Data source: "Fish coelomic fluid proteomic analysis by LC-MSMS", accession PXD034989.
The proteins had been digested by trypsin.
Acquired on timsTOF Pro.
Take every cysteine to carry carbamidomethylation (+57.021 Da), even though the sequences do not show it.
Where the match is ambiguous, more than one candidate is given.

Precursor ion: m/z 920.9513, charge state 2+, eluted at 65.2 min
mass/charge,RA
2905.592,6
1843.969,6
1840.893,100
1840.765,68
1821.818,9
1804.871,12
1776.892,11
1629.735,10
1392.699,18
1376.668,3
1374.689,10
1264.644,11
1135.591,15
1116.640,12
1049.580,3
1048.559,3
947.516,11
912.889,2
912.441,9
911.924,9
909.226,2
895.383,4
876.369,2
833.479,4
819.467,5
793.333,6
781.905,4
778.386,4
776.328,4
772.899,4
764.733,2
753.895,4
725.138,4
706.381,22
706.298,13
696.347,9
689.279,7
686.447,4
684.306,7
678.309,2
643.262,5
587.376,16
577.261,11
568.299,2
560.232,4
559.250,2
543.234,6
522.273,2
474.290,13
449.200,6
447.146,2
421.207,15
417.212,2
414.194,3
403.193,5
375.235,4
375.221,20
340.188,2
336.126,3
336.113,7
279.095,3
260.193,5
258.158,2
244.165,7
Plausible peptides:
- YDGLQESTNM(ox)VIVDIK (99%)
Mods: oxidation on M10 | Molecular formula: C79H129N19O29S | Monoisotopic mass: 1839.8924 Da | Matched intensity: 58%
Fragment matches: 260.193 [y2+] | 375.221 [y3+] | 474.290 [y4+] | 587.376 [y5+] | 686.447 [y6+] | 833.479 [y7+] | 947.516 [y8+] | 1048.559 [y9+] | 1135.591 [y10+] | 568.299 [y10++] | 1264.644 [y11+] | 1392.699 [y12+] | 781.905 [y14++] | 279.095 [b2+] | 336.113 [b3+] | 449.200 [b4+] | 577.261 [b5+] | 706.298 [b6+] | 793.333 [b7+] | 1374.689 [y12-H2O+] | 772.899 [y14-H2O++] | 559.250 [b5-H2O+] | 560.232 [b5-NH3+] | 689.279 [b6-NH3+] | 876.369 [b8-H2O+] | 421.207 [a4+] | 678.309 [a6+] | 911.924 [p-H2O++] | 912.441 [p-NH3++] | 1840.893 [p+] | 414.194 [int DGLQ]